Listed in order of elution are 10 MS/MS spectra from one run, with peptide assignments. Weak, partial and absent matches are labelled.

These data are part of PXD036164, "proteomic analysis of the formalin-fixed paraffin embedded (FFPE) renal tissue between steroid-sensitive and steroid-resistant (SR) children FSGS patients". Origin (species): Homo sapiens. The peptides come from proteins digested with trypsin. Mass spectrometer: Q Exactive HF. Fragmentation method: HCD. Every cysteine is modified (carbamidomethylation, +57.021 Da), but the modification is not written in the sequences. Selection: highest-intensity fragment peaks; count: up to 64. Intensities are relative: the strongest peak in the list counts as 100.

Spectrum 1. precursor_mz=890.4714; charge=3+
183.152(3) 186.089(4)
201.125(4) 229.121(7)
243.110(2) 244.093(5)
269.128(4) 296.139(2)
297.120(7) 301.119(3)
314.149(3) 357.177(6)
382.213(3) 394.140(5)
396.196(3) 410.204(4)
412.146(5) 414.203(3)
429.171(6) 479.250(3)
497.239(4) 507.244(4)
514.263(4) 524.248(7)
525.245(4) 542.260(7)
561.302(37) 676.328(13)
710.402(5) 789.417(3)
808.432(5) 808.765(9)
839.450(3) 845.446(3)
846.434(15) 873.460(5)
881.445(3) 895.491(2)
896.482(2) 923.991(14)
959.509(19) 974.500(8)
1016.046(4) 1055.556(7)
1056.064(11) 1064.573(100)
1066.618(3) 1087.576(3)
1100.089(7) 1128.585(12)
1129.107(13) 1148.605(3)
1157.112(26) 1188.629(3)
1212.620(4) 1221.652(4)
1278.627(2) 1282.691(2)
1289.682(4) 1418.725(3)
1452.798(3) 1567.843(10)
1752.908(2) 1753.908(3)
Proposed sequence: LDQGGAPLAGTNK[Dimethyl]ETTIQGLDGLSER, probability 0.80 / something else, probability 0.20
Assigned peaks: {"186.089": "internal-QG", "201.125": "a2", "229.121": "b2", "243.110": "internal-QGG", "244.093": "internal-DQ", "314.149": "internal-QGGA", "357.177": "b3", "396.196": "b4-H2O", "414.203": "b4", "514.263": "a6", "524.248": "b6-H2O", "542.260": "b6", "561.302": "y5", "676.328": "y6", "789.417": "y7", "839.450": "b17-H2O^2", "846.434": "y8", "895.491": "y16^2", "923.991": "y17^2", "959.509": "y18^2", "974.500": "y9", "1016.046": "y19^2", "1055.556": "y20-H2O^2", "1056.064": "y20-NH3^2", "1064.573": "y20^2", "1087.576": "y10", "1100.089": "y21^2", "1128.585": "y22^2", "1148.605": "y23-NH3^2", "1157.112": "y23^2", "1188.629": "y11", "1212.620": "y24-NH3^2", "1289.682": "y12", "1418.725": "y13"}

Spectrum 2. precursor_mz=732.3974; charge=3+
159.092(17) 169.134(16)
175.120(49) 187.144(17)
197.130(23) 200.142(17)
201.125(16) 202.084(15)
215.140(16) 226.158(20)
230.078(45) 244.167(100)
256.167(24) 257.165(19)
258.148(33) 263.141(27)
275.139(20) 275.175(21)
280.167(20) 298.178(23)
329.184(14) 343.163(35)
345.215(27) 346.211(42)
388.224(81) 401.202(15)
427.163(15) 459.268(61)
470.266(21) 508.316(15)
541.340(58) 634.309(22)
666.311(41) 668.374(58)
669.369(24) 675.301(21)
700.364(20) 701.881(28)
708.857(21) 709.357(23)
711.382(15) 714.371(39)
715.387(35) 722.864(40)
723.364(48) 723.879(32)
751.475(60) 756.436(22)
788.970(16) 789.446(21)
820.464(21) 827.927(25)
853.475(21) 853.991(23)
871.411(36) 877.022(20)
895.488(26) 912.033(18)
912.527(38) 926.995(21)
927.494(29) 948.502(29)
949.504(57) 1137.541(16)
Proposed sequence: NDLM[Oxidation]EYAK[Dimethyl]QHGIPIPVTPK, probability 0.80 / something else, probability 0.20
Assigned peaks: {"202.084": "a2", "226.158": "y2-H2O", "230.078": "b2", "244.167": "y2", "280.167": "internal-PVT-H2O", "298.178": "internal-PVT", "343.163": "b3", "345.215": "y3", "508.316": "internal-PIPVT", "541.340": "y5", "666.311": "b11^2", "751.475": "y7", "788.970": "y14^2", "827.927": "b14^2", "853.475": "y15^2", "926.995": "y16^2", "927.494": "y16^2 iso1", "1137.541": "b9"}

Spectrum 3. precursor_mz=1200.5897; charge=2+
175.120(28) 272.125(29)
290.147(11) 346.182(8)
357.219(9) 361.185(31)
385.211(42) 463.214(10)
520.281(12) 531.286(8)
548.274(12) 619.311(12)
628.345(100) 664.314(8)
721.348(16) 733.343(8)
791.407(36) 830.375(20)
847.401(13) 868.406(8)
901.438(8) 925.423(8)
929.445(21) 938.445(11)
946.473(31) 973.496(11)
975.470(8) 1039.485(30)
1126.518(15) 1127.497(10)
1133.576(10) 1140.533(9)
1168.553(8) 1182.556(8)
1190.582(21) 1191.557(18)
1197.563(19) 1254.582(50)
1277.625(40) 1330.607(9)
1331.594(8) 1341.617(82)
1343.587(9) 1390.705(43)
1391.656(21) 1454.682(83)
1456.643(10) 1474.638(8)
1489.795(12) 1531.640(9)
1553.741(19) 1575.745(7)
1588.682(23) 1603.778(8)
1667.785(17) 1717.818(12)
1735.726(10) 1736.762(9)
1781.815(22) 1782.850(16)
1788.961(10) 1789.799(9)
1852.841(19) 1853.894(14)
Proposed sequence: K[Formyl]DLYANNVLSGGTTM[Oxidation]YPGIADR, probability 0.85 / something else, probability 0.15
Modified residues: formylation on K1 and oxidation on M15
Calculated mass: 2399.1427 Da
Order not shown by the fragments: K1-D2, G18-I19
Assigned peaks: {"175.120": "y1", "272.125": "b2", "290.147": "y2", "357.219": "a3", "361.185": "y3", "385.211": "b3", "520.281": "a4", "531.286": "y5", "548.274": "b4", "619.311": "b5", "628.345": "y6", "733.343": "b6", "791.407": "y7", "830.375": "b7-NH3", "847.401": "b7", "929.445": "b8-NH3", "938.445": "y8", "946.473": "b8", "1039.485": "y9", "1140.533": "y10", "1190.582": "y12-CH4SO", "1191.557": "parent-H2O^2", "1197.563": "y11", "1254.582": "y12", "1277.625": "y13-CH4SO", "1341.617": "y13", "1390.705": "y14-CH4SO", "1454.682": "y14", "1667.785": "y16", "1852.841": "b17-NH3"}

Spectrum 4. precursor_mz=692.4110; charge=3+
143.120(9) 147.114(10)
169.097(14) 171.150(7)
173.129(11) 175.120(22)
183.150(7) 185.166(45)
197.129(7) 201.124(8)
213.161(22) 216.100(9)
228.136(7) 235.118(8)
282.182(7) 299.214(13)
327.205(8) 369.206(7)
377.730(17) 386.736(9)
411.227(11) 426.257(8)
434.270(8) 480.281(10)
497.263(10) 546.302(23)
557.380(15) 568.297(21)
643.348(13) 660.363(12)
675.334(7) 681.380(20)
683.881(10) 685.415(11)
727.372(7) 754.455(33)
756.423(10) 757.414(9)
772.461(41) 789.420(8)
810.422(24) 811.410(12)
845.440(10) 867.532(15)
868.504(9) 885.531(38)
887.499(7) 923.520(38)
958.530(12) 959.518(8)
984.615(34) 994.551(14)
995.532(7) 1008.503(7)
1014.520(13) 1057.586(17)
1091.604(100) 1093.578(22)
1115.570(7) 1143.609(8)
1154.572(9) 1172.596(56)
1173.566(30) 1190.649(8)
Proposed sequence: K[Dimethyl]ISSIQSIVPALEIANAHR, probability 0.80 / something else, probability 0.20
Assigned peaks: {"169.097": "internal-PA", "173.129": "internal-IS-CO", "175.120": "y1", "185.166": "internal-IV-CO", "197.129": "internal-VP", "201.124": "internal-IS", "213.161": "internal-IV", "216.100": "internal-QS", "282.182": "internal-PAL", "377.730": "b7-H2O^2", "386.736": "b7^2", "411.227": "internal-PALE", "434.270": "b8-H2O^2", "497.263": "y4", "546.302": "y10^2", "568.297": "y5", "681.380": "y6", "685.415": "b6", "754.455": "b14^2", "772.461": "b7", "810.422": "y7", "867.532": "b8-H2O", "868.504": "b8-NH3", "885.531": "b8", "923.520": "y8", "984.615": "b9", "994.551": "y9", "1091.604": "y10", "1190.649": "y11"}

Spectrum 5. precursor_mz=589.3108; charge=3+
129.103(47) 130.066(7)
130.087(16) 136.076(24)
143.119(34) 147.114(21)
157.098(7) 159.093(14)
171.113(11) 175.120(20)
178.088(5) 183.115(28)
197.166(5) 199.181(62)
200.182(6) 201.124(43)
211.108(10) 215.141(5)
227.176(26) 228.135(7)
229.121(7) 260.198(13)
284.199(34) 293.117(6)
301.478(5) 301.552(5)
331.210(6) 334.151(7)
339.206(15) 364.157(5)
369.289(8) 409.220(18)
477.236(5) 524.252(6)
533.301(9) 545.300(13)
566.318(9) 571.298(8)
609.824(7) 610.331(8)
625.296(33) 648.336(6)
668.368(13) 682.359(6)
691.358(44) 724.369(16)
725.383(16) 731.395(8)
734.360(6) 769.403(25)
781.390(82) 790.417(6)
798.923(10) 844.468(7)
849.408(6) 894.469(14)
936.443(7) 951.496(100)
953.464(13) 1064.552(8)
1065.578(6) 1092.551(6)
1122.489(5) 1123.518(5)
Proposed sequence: EVGVYEALK[Methyl]DDSWLK, probability 0.60 / EVGVYEALKD[Methyl]DSWLK, probability 0.20 / something else, probability 0.20
The doubt is over which residue is modified.
Assigned peaks (first sequence): {"129.103": "y1-H2O", "130.087": "y1-NH3", "136.076": "imm Y", "147.114": "y1", "159.093": "imm W", "201.124": "a2", "211.108": "b2-H2O", "229.121": "b2", "260.198": "y2", "477.236": "internal-YEAL", "545.300": "y9^2", "609.824": "y10^2", "610.331": "y10^2 iso1", "648.336": "y5", "682.359": "y11-H2O^2", "691.358": "y11^2", "769.403": "y13^2"}

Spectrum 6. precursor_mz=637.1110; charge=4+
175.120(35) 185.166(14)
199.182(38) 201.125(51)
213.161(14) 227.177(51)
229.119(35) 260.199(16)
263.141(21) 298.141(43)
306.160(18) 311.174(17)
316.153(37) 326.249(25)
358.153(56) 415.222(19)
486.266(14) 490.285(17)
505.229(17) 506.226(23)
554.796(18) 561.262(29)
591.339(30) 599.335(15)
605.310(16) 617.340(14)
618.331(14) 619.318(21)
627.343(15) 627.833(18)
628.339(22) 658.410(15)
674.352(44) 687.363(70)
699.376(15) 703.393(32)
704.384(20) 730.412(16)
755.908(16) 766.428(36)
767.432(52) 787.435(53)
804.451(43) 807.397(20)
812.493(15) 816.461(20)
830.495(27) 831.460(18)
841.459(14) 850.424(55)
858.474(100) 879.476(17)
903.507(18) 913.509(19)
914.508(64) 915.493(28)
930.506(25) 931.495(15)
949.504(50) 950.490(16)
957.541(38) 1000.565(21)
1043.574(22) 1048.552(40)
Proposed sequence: VETGVLKP[Oxidation]GMVVTFAPVNVTTE[Methyl]VK, probability 0.20 / VETGVLKPGM[Oxidation]VVTFAPVNVTTEVK[Methyl], probability 0.10 / VETGVLKPGM[Oxidation]VVTFAPVNVTTE[Methyl]VK, probability 0.10 / something else, probability 0.60
The doubt is over which residue is modified.
Assigned peaks (first sequence): {"201.125": "a2", "229.119": "b2", "486.266": "b5", "490.285": "y4", "591.339": "y5", "599.335": "b6", "787.435": "y7-NH3", "804.451": "y7", "903.507": "y8", "1000.565": "y9"}

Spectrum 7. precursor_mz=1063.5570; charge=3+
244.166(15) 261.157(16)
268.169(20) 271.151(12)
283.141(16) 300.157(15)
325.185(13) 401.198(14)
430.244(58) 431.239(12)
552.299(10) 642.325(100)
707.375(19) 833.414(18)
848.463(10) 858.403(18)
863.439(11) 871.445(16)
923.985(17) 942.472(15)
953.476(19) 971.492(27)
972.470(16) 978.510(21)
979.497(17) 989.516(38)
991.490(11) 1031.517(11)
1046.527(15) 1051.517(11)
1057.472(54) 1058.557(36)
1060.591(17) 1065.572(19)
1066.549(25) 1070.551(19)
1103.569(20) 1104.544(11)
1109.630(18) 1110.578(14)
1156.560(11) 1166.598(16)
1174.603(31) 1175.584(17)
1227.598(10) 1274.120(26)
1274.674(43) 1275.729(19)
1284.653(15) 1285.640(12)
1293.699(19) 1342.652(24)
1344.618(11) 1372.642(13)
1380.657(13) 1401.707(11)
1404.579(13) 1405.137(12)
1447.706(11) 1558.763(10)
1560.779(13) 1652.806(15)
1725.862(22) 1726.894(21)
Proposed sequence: NRPTSISWDGLDSGK[Methyl]LYTLVLTDPDAPSR, probability 0.35 / something else, probability 0.65
Assigned peaks: {"271.151": "b2", "430.244": "y4", "642.325": "y6", "858.403": "y8", "871.445": "b16^2", "923.985": "y17^2", "942.472": "b8", "953.476": "y9-H2O", "971.492": "y9", "1051.517": "b19-NH3^2", "1066.549": "y20^2", "1070.551": "y10", "1166.598": "y11-NH3", "1227.598": "b11", "1342.652": "b12"}

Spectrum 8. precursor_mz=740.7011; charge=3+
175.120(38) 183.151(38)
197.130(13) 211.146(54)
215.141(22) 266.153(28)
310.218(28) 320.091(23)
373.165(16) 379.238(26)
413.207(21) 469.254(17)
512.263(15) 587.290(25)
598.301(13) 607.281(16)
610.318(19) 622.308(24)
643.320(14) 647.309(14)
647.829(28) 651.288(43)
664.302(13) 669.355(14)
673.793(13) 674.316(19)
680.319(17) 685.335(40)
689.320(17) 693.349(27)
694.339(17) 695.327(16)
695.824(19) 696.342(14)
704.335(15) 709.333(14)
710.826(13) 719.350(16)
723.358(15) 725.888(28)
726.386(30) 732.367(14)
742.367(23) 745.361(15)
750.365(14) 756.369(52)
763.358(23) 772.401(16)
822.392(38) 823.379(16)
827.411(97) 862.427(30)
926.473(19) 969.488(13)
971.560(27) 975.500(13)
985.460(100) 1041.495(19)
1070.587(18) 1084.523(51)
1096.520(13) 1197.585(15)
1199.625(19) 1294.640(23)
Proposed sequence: AGYTDK[Formyl]VVIGM[Oxidation]DVAASEFFR, probability 0.55 / [Formyl]-AGYTDKVVIGM[Oxidation]DVAASEFFR, probability 0.25 / something else, probability 0.20
The doubt is over which residue is modified.
Species: Homo sapiens
Assigned peaks (first sequence): {"175.120": "y1", "320.091": "internal-GM[Oxidation]D", "469.254": "y3", "598.301": "y4", "664.302": "b6", "685.335": "y5", "745.361": "b7-H2O", "756.369": "y6", "763.358": "b7", "827.411": "y7", "862.427": "b8", "926.473": "y8", "975.500": "b9", "1041.495": "y9", "1294.640": "y12-CH4SO"}

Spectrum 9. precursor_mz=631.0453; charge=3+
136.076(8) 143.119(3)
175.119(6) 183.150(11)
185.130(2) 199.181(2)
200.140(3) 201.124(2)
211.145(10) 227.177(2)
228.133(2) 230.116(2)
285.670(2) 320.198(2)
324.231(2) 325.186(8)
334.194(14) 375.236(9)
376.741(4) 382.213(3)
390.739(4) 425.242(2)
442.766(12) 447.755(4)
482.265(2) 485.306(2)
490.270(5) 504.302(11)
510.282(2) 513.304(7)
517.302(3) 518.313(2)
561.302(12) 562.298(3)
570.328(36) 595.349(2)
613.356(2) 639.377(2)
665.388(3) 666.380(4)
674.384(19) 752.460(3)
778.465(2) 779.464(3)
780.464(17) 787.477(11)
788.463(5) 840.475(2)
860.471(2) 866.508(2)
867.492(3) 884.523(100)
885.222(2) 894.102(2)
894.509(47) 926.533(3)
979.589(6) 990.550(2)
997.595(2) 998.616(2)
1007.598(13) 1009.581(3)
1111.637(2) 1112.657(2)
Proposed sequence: K[Methyl]E[Methyl]GGLGPLNIPLLADVTR, probability 0.90
Modified residues: methylation on K1 and methylation on E2
Calculated mass: 1890.0938 Da
Species: Homo sapiens
Order not shown by the fragments: K1-L5, V16-T17
Assigned peaks: {"175.119": "y1", "183.150": "internal-PL-CO", "185.130": "internal-LA", "199.181": "internal-LL-CO", "200.140": "internal-LN-CO", "201.124": "internal-VT", "211.145": "internal-PL", "227.177": "internal-LL", "228.133": "internal-LN", "285.670": "b6^2", "324.231": "internal-IPL", "325.186": "b3-H2O", "334.194": "b7^2", "375.236": "y3", "382.213": "b4-H2O", "390.739": "b8^2", "442.766": "y8^2", "447.755": "b9^2", "490.270": "y4", "504.302": "b10^2", "513.304": "b5", "561.302": "y5", "570.328": "b6", "674.384": "y6", "780.464": "b8", "787.477": "y7", "866.508": "y8-H2O", "867.492": "y8-NH3", "884.523": "y8", "894.509": "b9", "979.589": "y9-H2O", "990.550": "b10-NH3", "997.595": "y9", "1007.598": "b10", "1111.637": "y10"}

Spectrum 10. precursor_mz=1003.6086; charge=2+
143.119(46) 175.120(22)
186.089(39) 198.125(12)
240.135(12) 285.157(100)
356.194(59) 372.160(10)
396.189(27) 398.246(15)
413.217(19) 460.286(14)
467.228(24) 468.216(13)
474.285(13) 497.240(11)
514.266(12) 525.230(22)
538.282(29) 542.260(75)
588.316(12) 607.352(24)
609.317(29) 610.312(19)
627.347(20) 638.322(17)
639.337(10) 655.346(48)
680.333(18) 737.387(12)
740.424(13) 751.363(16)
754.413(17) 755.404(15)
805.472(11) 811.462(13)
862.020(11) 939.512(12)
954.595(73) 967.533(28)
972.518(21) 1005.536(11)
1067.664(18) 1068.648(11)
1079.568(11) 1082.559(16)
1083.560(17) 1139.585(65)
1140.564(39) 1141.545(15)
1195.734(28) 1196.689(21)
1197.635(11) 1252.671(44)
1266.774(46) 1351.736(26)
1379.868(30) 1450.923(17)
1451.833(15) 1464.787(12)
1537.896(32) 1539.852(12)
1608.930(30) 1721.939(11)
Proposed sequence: ANVIASALAQIPQK[Dimethyl]VLWR, probability 0.85 / something else, probability 0.15
Modified residues: dimethylation on K14
Calculated mass: 2005.1837 Da
Species: Homo sapiens
Order not shown by the fragments: A1-N2, S6-A7, P12-V15, L16-W17
Assigned peaks: {"175.120": "y1", "186.089": "b2", "285.157": "b3", "398.246": "b4", "474.285": "y3", "610.312": "b7-NH3", "627.347": "b7", "740.424": "b8", "811.462": "b9", "939.512": "b10", "954.595": "y7", "1067.664": "y8", "1195.734": "y9", "1266.774": "y10", "1379.868": "y11", "1537.896": "y13", "1608.930": "y14"}